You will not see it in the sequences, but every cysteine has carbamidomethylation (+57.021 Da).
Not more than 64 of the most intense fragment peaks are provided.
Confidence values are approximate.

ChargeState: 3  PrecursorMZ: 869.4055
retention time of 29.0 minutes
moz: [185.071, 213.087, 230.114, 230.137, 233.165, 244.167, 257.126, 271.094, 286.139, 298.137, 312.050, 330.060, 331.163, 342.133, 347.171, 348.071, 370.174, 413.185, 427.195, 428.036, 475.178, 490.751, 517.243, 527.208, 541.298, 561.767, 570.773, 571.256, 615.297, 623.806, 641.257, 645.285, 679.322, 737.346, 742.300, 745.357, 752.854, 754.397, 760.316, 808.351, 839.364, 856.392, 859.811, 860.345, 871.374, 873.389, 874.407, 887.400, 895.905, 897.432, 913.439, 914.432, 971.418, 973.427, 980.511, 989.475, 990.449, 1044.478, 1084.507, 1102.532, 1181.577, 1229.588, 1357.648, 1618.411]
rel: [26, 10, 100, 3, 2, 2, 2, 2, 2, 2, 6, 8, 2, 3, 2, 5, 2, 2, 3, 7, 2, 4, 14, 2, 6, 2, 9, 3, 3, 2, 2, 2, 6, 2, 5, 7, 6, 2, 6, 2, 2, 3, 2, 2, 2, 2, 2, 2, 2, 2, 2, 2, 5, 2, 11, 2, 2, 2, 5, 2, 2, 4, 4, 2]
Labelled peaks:
m/z 244.167: y2 +PK
m/z 541.298: y5 +PAE
m/z 754.397: y8 +AAA
m/z 980.511: y10 +PE
m/z 490.751: y10++
m/z 1181.577: y12 +SN
m/z 1229.588: y25++
Best candidate: M(+15.99)TDAQGFDALASLSSNPEAAAPAEPK as its M+1 isotope
Assignment confidence: speculative
Competing matches: M(+15.99)TDAQ(+0.98)GFDALASLSSNPEAAAPAEPK (speculative)
The 1 Da shift has two readings: isotope or deamidation.
Measured neutral mass: 2605.195 Da (M+1 peak)

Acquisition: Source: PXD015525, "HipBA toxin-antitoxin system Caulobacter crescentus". Sample source (organism): Caulobacter vibrioides NA1000. Proteolysis: trypsin. Acquisition: HCD on Q Exactive.